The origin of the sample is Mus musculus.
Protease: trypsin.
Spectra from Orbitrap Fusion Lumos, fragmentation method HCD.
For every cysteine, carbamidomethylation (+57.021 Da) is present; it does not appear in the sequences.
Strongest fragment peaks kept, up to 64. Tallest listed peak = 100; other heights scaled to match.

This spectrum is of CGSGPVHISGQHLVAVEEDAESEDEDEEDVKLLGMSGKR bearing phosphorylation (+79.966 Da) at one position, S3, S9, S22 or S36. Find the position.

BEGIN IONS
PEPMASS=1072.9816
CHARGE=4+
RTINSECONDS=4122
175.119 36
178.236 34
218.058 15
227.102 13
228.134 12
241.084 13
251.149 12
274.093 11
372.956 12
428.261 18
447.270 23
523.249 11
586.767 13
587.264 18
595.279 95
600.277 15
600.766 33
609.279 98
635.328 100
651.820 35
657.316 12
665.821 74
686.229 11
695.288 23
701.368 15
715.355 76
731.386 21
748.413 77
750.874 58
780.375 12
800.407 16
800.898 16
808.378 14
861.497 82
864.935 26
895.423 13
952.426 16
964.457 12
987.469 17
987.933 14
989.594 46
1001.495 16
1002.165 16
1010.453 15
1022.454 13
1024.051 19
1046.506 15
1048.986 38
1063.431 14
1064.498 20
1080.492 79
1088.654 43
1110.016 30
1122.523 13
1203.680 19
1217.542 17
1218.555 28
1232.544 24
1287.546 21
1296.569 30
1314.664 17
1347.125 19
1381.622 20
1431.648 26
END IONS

The assignment to S22 agrees with b12++ at 609.279, b14++ at 715.355 and b11 at 1080.492, while the assignment to S9 does not. The observation of y6 at 635.328, y7 at 748.413 and y8 at 861.497 is consistent with S22 and inconsistent with S36. A modification at S22 accounts for b12++ at 609.279, b14++ at 715.355 and b11 at 1080.492, whereas one at S3 does not. With the modification at S22, the peptide reads CGSGPVHISGQHLVAVEEDAES(ph)EDEDEEDVKLLGMSGKR.

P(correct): 99%
Marked peaks: 175.119 = y1, 447.270 = y4, 635.328 = y6, 748.413 = y7, 861.497 = y8, 989.594 = y9, 1088.654 = y10, 1203.680 = y11, 731.386 = y13++, 218.058 = b2, 695.288 = b7, 808.378 = b8, 895.423 = b9, 952.426 = b10, 1080.492 = b11, 1217.542 = b12, 609.279 = b12++, 665.821 = b13++, 715.355 = b14++, 750.874 = b15++, 800.407 = b16++, 864.935 = b17++, 1110.016 = y20-H3PO4++, 1296.569 = y23-H3PO4++, 1381.622 = y25-H3PO4++, 600.277 = b12-H2O++, 600.766 = b12-NH3++, 657.316 = b13-NH3++, 251.149 = int. HI